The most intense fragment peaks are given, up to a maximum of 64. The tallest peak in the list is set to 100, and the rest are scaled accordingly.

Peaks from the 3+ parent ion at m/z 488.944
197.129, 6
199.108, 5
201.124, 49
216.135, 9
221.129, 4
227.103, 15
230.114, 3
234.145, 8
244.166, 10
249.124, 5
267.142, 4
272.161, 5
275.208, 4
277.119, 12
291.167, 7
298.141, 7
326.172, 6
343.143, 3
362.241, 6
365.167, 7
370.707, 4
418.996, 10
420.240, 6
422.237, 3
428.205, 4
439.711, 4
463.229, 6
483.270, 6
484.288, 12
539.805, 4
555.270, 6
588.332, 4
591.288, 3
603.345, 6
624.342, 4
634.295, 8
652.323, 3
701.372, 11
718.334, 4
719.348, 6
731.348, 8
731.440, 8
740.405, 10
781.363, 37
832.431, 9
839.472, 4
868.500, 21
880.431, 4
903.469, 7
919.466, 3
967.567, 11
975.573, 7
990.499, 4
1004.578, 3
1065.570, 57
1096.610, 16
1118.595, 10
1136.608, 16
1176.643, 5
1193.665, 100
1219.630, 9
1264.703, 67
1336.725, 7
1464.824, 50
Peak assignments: no ion series assigned
First choice: unidentified
Neutral mass: 1463.810 Da

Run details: The sample is from Saccharomyces cerevisiae. Conditions of this sample: material: affinity pull-down eluate. Enzyme: trypsin. MS/MS acquired on Orbitrap Fusion Lumos. The peak lists were processed by MaxQuant, which moves fragments of known charge to their 1+ m/z.